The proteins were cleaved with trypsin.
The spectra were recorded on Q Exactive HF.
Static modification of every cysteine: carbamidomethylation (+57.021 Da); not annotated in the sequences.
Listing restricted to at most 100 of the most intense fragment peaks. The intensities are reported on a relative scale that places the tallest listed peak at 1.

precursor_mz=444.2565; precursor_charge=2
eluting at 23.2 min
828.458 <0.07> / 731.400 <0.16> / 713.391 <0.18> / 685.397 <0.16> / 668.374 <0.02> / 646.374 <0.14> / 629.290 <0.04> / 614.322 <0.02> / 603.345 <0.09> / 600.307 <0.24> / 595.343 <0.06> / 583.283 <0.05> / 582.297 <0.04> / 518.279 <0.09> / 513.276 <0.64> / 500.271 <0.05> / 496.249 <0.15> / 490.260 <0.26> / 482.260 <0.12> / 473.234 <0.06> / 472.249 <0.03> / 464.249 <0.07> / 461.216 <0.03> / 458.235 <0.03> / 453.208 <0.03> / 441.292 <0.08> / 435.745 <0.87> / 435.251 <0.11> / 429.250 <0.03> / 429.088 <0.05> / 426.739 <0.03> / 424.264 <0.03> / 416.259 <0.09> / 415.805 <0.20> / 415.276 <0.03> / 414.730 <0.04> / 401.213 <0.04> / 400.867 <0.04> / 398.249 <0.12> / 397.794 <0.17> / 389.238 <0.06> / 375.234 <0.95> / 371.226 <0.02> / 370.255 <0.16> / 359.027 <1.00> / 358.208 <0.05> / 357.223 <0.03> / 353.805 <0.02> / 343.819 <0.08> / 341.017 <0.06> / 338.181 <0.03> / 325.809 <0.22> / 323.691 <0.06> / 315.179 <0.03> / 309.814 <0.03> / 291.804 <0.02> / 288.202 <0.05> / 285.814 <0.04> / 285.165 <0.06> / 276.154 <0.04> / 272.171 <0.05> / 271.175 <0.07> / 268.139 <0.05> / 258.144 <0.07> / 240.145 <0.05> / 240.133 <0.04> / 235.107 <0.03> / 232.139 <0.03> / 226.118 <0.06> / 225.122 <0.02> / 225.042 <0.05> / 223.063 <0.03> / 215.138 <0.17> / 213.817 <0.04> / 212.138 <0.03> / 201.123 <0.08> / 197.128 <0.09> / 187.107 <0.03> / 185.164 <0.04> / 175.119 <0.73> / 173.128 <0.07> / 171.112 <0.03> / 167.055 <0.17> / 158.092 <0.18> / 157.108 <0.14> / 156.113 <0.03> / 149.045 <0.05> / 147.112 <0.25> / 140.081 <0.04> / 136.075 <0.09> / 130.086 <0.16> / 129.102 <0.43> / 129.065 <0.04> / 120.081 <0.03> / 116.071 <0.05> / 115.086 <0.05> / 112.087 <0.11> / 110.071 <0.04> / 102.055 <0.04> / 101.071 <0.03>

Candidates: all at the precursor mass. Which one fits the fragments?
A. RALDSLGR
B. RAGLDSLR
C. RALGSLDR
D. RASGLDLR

Choose B, RAGLDSLR.

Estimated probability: 0.98
Annotation: 175.119 = y1, 288.202 = y2, 375.234 = y3, 490.260 = y4, 603.345 = y5, 731.400 = y7, 285.165 = b3, 398.249 = b4, 513.276 = b5, 600.307 = b6, 713.391 = b7, 157.108 = y1-H2O, 158.092 = y1-NH3, 271.175 = y2-NH3, 357.223 = y3-H2O, 358.208 = y3-NH3, 472.249 = y4-H2O, 473.234 = y4-NH3, 268.139 = b3-NH3, 496.249 = b5-NH3, 582.297 = b6-H2O, 583.283 = b6-NH3, 370.255 = a4, 685.397 = a7, 435.251 = parent-H2O(2+), 435.745 = parent-NH3(2+), 101.071 = int AG-CO, 129.065 = int AG, 171.112 = int GL, 173.128 = int SL-CO, 201.123 = int SL, 112.087 = R-NH3 immonium